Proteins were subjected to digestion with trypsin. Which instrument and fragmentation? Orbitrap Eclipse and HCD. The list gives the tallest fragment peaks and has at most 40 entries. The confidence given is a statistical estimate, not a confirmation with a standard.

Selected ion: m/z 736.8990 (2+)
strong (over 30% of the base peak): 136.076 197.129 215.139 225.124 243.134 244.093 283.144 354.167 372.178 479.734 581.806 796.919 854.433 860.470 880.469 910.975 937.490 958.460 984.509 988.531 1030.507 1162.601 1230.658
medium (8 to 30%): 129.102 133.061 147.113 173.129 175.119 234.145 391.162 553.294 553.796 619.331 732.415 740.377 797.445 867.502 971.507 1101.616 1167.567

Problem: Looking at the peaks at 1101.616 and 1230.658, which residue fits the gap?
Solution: Delta = 129.042; match: glutamate (E) (residue mass 129.043).

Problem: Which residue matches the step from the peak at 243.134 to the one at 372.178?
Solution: The residue matching the gap of 129.044 is glutamate (E), residue mass 129.043.

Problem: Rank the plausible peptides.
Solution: {"EIEIQQLTEELK": 0.99}

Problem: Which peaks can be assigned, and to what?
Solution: 215.14 a2+, 988.53 y8+, 372.18 b3+, 243.13 b2+, 1230.66 y10+, 860.47 y7+, 225.12 b2-H2O+, 354.17 b3-H2O+, 619.33 y5+, 129.10 y1-H2O+, 732.42 y6+, 1101.62 y9+, 971.51 y8-NH3+, 147.11 y1+

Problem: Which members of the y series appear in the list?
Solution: y1, y5, y6, y7, y8, y9 and y10.

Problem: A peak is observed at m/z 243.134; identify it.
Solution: m/z 243.134 represents b2+, namely the first 2 residues (EI), charge 1+.

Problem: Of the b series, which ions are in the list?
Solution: b2 and b3.

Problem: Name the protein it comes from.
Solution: Structural maintenance of chromosomes protein 5 (Smc5, A0A9J7JJ70), residues 910 to 921 (shared; other genes: 1).